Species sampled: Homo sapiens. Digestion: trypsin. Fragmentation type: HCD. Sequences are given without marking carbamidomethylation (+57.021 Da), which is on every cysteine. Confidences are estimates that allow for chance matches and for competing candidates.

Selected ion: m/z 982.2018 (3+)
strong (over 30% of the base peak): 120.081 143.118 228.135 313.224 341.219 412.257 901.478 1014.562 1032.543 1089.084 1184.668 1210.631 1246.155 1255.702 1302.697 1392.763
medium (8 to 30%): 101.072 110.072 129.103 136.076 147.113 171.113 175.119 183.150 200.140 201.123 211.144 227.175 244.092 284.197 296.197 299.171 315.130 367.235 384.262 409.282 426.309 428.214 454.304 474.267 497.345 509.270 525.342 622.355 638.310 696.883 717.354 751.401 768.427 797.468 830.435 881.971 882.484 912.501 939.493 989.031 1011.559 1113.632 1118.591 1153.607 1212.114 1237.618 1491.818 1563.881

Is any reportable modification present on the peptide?
Nope.

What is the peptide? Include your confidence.
IGGILANELSVDEAAVHAAVLAINEAVER
Probability: 99%

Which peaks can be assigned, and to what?
y1	175.12
y4	474.27
y6	717.35
y7	830.44
y8	901.48
y9	1014.56
y10	1113.63
y11	1184.67
y12	1255.70
y13	1392.76
y13 2+	696.88
y14	1491.82
y17 2+	881.97
y18 2+	939.49
y19 2+	989.03
y20 2+	1032.54
y21 2+	1089.08
y22 2+	1153.61
y23 2+	1210.63
y24 2+	1246.16
y25 2+	1302.70
b2	171.11
b3	228.14
b4	341.22
b5	454.30
b6	525.34
b8	768.43
y24-NH3 2+	1237.62
b7-NH3	622.36
b8-NH3	751.40
a2	143.12
a3	200.14
a4	313.22
a5	426.31
a6	497.35
internal-LS	201.12
internal-IL	227.18
internal-NE	244.09
internal-GIL	284.20
internal-LAN	299.17
internal-ANE	315.13
internal-ILAN	412.26
internal-LANE	428.21
immonium H	110.07

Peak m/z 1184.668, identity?
m/z 1184.668 is identified as y11, representing the last 11 residues (AVLAINEAVER), charge 1+.

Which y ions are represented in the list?
y1, y4, y6, y7, y8, y9, y10, y11, y12, y13, y14, y17, y18, y19, y20, y21, y22, y23, y24 and y25.

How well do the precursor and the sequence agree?
Calculation gives m/z 982.1961, hence an error of +5.8 ppm.